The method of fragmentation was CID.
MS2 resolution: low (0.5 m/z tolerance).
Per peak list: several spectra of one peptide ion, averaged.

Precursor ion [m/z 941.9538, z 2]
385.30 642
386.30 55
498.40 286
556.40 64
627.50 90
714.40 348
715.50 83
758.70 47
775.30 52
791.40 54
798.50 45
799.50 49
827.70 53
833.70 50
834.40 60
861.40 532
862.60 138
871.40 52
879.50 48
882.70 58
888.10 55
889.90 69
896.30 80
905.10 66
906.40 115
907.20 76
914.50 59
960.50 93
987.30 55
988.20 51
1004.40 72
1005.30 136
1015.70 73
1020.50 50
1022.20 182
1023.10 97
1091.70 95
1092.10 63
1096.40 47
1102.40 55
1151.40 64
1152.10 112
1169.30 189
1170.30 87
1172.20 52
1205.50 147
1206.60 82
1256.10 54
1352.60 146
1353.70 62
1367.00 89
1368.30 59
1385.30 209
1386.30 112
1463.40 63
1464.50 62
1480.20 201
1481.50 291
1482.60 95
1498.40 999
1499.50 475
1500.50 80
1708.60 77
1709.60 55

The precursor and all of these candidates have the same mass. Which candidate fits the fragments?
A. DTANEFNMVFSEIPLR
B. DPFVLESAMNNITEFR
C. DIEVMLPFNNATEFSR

A = DTANEFNMVFSEIPLR.

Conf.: secure
Identified fragments: 385.30 is y3; 386.30 is y3 isotope; 498.40 is y4; 627.50 is y5; 714.40 is y6; 715.50 is y6 isotope; 775.30 is b7-NH3; 798.50 is y13 2+; 861.40 is y7; 862.60 is y7 isotope; 906.40 is b8-NH3; 960.50 is y8; 1004.40 is b9-H2O; 1005.30 is b9-NH3; 1022.20 is b9; 1023.10 is b9 isotope; 1091.70 is y9; 1151.40 is b10-H2O; 1169.30 is b10; 1170.30 is b10 isotope; 1205.50 is y10; 1206.60 is y10 isotope; 1352.60 is y11; 1353.70 is y11 isotope; 1385.30 is b12; 1386.30 is b12 isotope; 1481.50 is b13-NH3 or y12; 1498.40 is b13; 1499.50 is b13 isotope; 1708.60 is b15; 1709.60 is b15 isotope